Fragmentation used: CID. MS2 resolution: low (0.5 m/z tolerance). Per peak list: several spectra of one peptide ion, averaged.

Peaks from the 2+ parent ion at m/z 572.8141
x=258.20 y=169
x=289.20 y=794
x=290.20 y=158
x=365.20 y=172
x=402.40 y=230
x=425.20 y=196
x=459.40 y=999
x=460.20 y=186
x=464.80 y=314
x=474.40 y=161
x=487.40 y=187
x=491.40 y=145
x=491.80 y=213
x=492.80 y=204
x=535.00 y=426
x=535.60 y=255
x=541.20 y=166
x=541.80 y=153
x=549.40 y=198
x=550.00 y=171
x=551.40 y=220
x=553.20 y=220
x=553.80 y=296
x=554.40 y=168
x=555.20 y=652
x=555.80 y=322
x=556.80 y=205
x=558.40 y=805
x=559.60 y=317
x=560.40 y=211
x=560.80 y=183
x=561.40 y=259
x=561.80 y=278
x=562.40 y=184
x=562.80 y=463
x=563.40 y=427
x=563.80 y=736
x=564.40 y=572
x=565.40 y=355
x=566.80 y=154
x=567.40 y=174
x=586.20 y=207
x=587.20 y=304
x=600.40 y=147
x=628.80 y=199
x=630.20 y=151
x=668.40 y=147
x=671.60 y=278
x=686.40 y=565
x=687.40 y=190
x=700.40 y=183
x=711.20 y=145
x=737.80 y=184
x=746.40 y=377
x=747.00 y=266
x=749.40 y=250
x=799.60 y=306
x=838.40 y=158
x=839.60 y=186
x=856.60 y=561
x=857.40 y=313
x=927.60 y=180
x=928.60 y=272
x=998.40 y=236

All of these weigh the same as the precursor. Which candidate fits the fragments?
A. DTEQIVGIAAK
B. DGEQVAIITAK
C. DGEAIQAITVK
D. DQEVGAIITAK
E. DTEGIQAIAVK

It is A, DTEQIVGIAAK.

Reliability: 0.99
Fragment ions: y3 = 289.20; y4 = 402.40; y5 = 459.40; y5 iso1 = 460.20; y9(2+) = 464.80; y6 = 558.40; y6 iso1 = 559.60; p-18(2+) = 563.80; b5 = 587.20; b6-18 = 668.40; y7 = 671.60; b6 = 686.40; b6 iso1 = 687.40; y8 = 799.60; b8-18 = 838.40; b8 = 856.60; b8 iso1 = 857.40; b9 = 927.60; y9 = 928.60